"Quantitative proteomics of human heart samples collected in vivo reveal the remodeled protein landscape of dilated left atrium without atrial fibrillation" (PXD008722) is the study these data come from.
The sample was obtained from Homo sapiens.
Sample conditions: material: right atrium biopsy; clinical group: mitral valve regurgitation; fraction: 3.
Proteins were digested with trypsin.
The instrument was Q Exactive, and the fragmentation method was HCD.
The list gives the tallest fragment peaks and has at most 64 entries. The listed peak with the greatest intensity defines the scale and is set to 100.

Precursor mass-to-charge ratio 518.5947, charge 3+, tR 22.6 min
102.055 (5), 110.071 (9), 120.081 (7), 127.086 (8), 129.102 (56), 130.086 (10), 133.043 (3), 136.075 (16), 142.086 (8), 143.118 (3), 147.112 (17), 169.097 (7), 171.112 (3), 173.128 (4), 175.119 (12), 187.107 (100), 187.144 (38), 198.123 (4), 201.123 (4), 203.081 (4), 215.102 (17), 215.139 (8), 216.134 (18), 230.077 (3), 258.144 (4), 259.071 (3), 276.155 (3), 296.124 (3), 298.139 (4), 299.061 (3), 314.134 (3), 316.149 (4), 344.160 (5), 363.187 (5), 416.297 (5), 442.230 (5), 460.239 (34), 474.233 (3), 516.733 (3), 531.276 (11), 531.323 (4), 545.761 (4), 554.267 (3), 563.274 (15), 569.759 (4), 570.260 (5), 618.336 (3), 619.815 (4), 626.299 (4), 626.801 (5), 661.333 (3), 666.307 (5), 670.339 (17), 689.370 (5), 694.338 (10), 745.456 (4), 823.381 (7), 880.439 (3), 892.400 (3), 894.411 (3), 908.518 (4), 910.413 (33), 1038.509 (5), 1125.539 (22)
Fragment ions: 147.112: y1 +K, 276.155: y2 +E, 363.187: y3 +S, 460.239: y4 +P, 531.276: y5 +A, 694.338: y6 +Y, 823.381: y7 +E, 910.413: y8 +S, 1038.509: y9 +K, 1125.539: y10 +S, 563.274: y10++, 619.815: y11++ +I, 670.339: y12++ +T, 215.102: b2 +DV, 316.149: b3 +T, 129.102: y1-H2O, 130.086: y1-NH3, 258.144: y2-H2O, 442.230: y4-H2O, 892.400: y8-H2O, 554.267: y10-H2O++, 661.333: y12-H2O++, 298.139: b3-H2O, 187.107: a2, 169.097: internal AP, 173.128: internal VT-CO, 187.144: internal TI-CO, 198.123: internal SK-H2O, 201.123: internal VT, 215.139: internal TI, 216.134: internal SK, 296.124: internal PSE-H2O, 314.134: internal PSE, 102.055: immonium E, 136.075: immonium Y
Best hit: DVTISKSEYAPSEK
Est. probability: 99%
Other possibilities: nothing close
Calculated mass: 1552.7621 Da | Share of listed intensity explained: 79% | Backbone bonds with an ion: 12 of 13 | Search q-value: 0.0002 | Protein: Phytanoyl-CoA dioxygenase, peroxisomal (PHYH, O14832) | Protein positions: 103-116 | Species: Homo sapiens | Precursor neutral mass: 1552.762 Da